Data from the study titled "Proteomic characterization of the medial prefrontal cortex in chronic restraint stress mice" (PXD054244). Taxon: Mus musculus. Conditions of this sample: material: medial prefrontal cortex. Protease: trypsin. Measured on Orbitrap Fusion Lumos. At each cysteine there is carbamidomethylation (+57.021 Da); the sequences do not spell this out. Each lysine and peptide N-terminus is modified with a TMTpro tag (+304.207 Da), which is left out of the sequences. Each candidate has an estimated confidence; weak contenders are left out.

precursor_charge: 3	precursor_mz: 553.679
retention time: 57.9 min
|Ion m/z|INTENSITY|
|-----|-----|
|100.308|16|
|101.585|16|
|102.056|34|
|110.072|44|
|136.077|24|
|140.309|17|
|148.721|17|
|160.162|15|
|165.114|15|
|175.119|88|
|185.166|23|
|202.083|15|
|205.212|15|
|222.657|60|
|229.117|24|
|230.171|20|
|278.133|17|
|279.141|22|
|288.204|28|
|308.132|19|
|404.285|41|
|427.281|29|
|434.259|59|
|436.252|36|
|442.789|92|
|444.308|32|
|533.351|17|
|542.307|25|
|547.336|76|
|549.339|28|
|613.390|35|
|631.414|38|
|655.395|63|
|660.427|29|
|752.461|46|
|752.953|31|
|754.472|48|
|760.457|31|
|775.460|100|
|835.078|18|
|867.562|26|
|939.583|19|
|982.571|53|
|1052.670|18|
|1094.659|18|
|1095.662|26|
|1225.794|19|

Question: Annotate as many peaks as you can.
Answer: 102.056: immonium E, 175.119: y1, 222.657: y3^2, 229.117: internal-ID, 288.204: y2, 427.281: y3-17, 434.259: b1, 442.789: y7^2, 444.308: y3, 542.307: y4-17, 547.336: b2, 613.390: y10^2, 655.395: y5-17, 660.427: b3, 775.460: b4, 982.571: y8-17, 1094.659: y9-18, 1095.662: y9-17

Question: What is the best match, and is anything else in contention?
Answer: EIIDLVLDRIR
Reliability: confident

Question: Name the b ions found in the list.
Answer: b1, b2, b3 and b4.